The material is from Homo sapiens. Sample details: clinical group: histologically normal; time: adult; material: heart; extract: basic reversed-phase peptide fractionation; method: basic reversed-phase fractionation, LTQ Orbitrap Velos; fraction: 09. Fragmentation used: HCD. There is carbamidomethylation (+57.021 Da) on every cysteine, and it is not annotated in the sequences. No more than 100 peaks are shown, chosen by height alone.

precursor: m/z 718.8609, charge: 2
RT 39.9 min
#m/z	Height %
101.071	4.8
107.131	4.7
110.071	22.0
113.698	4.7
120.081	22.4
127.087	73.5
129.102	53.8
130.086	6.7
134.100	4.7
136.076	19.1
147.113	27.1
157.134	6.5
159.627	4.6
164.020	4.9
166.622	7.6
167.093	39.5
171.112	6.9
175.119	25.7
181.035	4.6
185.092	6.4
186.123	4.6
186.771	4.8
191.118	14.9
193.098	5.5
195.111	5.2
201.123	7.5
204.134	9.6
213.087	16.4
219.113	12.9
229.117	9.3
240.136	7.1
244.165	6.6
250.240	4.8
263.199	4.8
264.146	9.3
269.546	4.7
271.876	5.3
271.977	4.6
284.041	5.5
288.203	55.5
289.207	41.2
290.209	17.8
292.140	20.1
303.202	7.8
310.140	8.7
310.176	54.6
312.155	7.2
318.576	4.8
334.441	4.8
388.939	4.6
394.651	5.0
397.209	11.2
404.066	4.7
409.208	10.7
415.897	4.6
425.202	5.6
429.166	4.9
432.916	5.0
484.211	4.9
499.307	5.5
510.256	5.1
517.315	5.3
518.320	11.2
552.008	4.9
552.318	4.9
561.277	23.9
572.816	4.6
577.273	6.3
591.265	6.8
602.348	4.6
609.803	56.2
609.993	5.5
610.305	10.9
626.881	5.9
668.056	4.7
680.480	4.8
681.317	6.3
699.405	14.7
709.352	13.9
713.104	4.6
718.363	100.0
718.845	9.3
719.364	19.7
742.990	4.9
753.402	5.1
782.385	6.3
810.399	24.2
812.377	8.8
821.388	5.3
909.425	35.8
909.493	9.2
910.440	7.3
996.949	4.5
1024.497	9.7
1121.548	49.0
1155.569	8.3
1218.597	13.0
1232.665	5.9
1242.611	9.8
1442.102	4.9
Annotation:
609.803: y11++
310.176: y2
129.102: y1-H2O
1121.548: y10
147.113: y1
810.399: y7
561.277: y10++
120.081: F immonium
136.076: Y immonium
191.118: a2
709.352: y6
1218.597: y11
219.113: b2
610.305: y11++ isotope
409.208: int PPDV
1024.497: y9
310.140: int PPD
312.155: int PDV
130.086: y1-NH3
425.202: y3
510.256: int PPDVT
Ranking: {"AFPPDVTGNLDYK": "99%"}
Modifications: none
Molecular formula: C66H97N15O21
Error: +6.2 ppm
Bond coverage: 8 of 12
Residues whose order the peaks leave open: A1-F2, D5-V6, G8-L10